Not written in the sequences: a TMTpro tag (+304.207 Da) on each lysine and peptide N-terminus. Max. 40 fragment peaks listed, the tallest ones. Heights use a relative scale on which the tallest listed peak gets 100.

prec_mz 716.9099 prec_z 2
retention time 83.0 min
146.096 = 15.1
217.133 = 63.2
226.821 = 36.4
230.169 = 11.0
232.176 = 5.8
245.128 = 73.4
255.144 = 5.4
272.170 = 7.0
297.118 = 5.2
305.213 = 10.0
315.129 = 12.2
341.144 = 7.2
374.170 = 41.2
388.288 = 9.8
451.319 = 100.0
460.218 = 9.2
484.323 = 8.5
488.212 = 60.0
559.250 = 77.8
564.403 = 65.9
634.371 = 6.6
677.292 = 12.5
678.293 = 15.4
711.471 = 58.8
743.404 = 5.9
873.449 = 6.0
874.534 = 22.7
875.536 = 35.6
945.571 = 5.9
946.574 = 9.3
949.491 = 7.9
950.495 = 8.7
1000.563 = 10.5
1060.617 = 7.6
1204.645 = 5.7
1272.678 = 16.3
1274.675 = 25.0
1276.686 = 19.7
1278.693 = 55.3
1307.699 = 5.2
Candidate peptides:
1. ESIWEVLPR - probable, 90%
Modified residues: only the fixed ones
Elemental formula: C60[13C]7H106N14[15N]2O18
Monoisotopic mass: 1431.8047 Da
Mass error: +0.4 ppm
Cleavages seen: 3 of 8
Precursor neutral mass: 1431.805 Da
Ion assignments: 305.21 = tag ion, 950.50 = b5 isotope, 484.32 = y4, 949.49 = b5, 272.17 = y2, 634.37 = b3, 255.14 = y2-NH3

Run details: Digestion enzyme: trypsin. Data were collected on Orbitrap Fusion Lumos.